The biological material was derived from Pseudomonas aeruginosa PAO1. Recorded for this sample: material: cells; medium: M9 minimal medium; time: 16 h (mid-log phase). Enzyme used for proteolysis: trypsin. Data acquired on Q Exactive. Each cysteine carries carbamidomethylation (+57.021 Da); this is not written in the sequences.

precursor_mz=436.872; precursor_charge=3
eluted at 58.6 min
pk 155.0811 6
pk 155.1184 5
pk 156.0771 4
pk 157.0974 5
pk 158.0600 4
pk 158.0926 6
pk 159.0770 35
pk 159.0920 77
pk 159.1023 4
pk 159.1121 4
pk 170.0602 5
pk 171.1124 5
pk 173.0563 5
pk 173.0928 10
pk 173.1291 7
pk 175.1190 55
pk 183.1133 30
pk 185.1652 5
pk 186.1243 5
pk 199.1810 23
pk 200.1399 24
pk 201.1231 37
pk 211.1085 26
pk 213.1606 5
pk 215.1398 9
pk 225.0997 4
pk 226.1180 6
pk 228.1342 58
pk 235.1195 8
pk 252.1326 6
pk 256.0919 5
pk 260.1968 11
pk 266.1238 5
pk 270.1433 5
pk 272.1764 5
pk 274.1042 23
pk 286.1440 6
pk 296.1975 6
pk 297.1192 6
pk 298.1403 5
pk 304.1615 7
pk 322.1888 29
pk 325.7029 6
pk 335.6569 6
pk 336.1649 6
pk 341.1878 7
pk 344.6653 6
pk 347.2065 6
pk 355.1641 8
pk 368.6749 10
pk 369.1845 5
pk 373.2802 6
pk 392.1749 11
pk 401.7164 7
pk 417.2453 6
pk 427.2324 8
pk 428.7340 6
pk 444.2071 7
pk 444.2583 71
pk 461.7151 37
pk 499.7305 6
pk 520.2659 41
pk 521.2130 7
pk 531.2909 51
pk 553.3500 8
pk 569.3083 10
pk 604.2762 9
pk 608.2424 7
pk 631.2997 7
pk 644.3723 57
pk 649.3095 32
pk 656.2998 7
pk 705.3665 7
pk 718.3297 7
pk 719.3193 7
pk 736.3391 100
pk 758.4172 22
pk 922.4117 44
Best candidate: TGDIWSEGCRK (99%)
Elemental formula: C54H85N17O19S; Calculated mass: 1307.5928 Da; Matched intensity: 35%; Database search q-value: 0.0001; Order not fixed by the main ion series: G8-K11
Assignments:
mz,ion
520.2659,y4
649.3095,y5
736.3391,y6
368.6749,y6^2+
922.4117,y7
461.7151,y7^2+
604.2762,y10^2+
159.0770,b2
274.1042,b3
631.2997,y5-H2O
718.3297,y6-H2O
719.3193,y6-NH3
256.0919,b3-H2O
159.0920,imm(W)
Probable co-eluting peptide: LNLSPTAR, 2+, precursor 436.25. Ions: y1 175.1190, b2 228.1342, y3 347.2065, y4 444.2583, y5 531.2909, y6 644.3723, y7 758.4172